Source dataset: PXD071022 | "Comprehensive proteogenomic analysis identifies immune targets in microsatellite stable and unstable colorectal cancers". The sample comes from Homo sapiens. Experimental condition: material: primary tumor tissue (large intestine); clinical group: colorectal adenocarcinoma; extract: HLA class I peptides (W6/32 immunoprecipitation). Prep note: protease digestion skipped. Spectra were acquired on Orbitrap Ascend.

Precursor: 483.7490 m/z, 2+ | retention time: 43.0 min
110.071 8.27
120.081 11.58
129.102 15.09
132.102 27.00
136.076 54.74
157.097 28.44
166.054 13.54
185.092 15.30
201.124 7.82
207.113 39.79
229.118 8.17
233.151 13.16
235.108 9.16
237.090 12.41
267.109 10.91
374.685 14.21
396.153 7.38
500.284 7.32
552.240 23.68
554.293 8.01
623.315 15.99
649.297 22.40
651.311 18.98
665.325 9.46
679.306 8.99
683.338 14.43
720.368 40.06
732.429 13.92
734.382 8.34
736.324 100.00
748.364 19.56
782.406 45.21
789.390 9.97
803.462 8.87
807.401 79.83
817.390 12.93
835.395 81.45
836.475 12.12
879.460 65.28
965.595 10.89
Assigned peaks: y1 +L 132.102, y5 554.293, y6 +E 683.338, y7 +V 782.406, y8 +P 879.460, b2 +SP 185.092, b6 679.306, b7 +G 736.324, b8 +V 835.395, y6-H2O 665.325, b8-H2O 817.390, a2 157.097, a6 651.311, a8 807.401, internal VE-CO 201.124, internal VE 229.118, internal EH 267.109, internal EHE 396.153, internal PVEHEG 649.297, imm. H 110.071
Best match: SPVEHEGVL
Certainty: very strong
Formula: C42H67N11O15
Calculated mass: 965.4818 Da
Matched intensity: 62%